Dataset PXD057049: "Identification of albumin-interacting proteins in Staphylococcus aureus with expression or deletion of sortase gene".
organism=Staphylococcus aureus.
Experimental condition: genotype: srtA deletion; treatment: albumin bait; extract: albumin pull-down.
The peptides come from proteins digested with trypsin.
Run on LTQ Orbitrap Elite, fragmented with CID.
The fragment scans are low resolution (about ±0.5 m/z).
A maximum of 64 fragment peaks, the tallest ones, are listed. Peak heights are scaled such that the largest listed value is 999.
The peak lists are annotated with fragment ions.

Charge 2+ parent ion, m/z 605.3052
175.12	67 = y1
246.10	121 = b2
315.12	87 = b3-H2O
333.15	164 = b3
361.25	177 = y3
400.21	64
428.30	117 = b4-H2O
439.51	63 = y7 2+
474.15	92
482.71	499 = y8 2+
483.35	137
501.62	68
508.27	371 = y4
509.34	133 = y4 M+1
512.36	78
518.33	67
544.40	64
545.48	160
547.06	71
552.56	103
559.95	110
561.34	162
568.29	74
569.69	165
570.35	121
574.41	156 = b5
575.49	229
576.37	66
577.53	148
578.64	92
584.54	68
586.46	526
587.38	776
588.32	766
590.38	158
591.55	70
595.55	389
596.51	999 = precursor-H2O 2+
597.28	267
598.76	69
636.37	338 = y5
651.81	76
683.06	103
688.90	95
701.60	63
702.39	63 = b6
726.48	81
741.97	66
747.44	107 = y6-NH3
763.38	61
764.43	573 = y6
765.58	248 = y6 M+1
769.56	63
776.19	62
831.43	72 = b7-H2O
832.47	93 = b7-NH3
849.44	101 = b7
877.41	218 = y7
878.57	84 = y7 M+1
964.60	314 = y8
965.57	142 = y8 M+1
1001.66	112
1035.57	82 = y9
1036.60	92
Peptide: C[+71.0371]ASIQKFGER 35% or C[+71.0371]ASLQKFGER 35% or another sequence or form 30%
These differ only by I and L, which have the same mass.
Precursor neutral mass: 1208.596 Da